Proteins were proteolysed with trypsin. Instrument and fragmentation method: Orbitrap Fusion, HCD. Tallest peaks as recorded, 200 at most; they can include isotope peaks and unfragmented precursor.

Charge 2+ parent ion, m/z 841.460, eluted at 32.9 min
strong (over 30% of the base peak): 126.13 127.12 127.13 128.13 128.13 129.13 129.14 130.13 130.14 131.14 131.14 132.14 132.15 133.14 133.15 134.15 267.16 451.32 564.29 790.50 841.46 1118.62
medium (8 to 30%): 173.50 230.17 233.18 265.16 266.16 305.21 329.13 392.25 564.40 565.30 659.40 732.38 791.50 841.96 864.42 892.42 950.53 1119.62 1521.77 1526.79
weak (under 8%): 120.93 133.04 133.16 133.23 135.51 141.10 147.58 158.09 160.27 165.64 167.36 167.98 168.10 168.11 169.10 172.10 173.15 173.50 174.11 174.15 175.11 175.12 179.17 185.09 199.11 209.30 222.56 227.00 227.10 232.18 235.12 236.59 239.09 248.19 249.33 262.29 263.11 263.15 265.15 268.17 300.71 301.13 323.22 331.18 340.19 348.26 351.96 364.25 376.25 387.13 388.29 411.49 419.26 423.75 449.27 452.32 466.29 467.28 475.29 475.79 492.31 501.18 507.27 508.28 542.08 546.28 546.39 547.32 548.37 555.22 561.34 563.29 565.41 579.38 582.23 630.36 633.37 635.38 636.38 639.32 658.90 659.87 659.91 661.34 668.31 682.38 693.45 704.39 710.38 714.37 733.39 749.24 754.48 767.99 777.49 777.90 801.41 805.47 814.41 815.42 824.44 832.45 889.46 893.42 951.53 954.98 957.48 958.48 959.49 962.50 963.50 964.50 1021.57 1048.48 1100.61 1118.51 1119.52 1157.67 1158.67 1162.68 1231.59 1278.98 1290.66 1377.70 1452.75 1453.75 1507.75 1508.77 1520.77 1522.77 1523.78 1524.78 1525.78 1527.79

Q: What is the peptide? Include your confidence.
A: [TMTpro]-SGDPAC[Carbamidomethyl]PEIK[TMTpro] [very strong, 99%]

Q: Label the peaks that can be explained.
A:
ion	m/z
y1	451.32
y2	564.40
y3	693.45
y4	790.50
y5	950.53
y6	1021.57
y7	1118.62
y9	1290.66
b1	392.25
b2	449.27
b3	564.29
b4	661.34
b5	732.38
b6	892.42
b8	1118.51
b9	1231.59
y2-H2O	546.39
y7-H2O	1100.61
b3-H2O	546.28
b5-H2O	714.37
a1	364.25
a5	704.39
a6	864.42
p-H2O^2	832.45
p^2	841.46
internal-PA-CO	141.10
internal-PA	169.10
internal-PE-CO	199.11
internal-PE	227.10
internal-PAC[Carbamidomethyl]	329.13
internal-PEI	340.19
internal-C[Carbamidomethyl]PE	387.13
internal-PAC[Carbamidomethyl]PE	555.22
internal-PAC[Carbamidomethyl]PEI	668.31
Imm-C(cam)	133.04
intact tag	305.21
tag reporter	126.13
tag reporter	127.12
tag reporter	127.13
tag reporter	128.13
tag reporter	128.13
tag reporter	129.13
tag reporter	129.14
tag reporter	130.13
tag reporter	130.14
tag reporter	131.14
tag reporter	131.14
tag reporter	132.14
tag reporter	132.15
tag reporter	133.14
tag reporter	133.15
tag reporter	133.16
tag reporter	134.15
y1 isotope	452.32
b3 isotope	565.30
y2 isotope	565.41
b5 isotope	733.39
y4 isotope	791.50
p^2 isotope	841.96
b6 isotope	893.42
y5 isotope	951.53
b8 isotope	1119.52
y7 isotope	1119.62

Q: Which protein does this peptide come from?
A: Rap1 GTPase-activating protein (Rap1gap, A0A8I5ZN32), residues 729 to 738.

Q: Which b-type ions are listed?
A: b1, b2, b3, b4, b5, b6, b8 and b9.